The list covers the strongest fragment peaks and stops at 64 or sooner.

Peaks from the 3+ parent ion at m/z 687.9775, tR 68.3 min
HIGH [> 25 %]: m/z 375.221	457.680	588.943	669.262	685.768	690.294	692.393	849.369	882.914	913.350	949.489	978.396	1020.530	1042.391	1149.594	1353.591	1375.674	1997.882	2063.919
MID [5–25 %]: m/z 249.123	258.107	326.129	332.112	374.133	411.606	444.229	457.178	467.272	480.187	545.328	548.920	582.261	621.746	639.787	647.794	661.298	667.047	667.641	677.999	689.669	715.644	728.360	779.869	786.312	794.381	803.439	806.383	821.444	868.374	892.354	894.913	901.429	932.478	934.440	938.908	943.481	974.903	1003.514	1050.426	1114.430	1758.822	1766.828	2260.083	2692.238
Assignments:
y3	375.221
y5	545.328
y6	692.393
y8	949.489
y9	1020.530
b5	669.262
b7	913.350
b7++	457.178
b8	1042.391
b11++	685.768
b5-H2O++	326.129
b8-CH4SO	978.396
internal QE	258.107
internal PM(ox)E	374.133
Shortlist: {"DRYM(ox)SPM(ox)EAQEFGILDK": "very strong"}
Mods: oxidation on M4 and oxidation on M7
Calculated mass: 2060.9183 Da
Matched intensity: 35%
Cleavages seen: 7 of 16
Protein: ATP-dependent Clp protease proteolytic subunit, mitochondrial (CLPP, Q16740)
Protein's organism: Homo sapiens
Observed mass: 2060.911 Da
Residues the ladder does not order: D1-S5, P6-M7, Q10-E11, G13-I14, L15-K17

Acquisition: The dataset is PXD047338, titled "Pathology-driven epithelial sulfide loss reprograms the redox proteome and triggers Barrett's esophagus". The analysed material came from Homo sapiens. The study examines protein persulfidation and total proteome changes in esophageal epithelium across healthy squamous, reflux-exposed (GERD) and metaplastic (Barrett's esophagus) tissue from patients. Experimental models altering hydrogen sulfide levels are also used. Recorded for this sample: material: esophageal biopsy. Proteolysis was carried out with trypsin. MS/MS acquired on timsTOF Pro 2.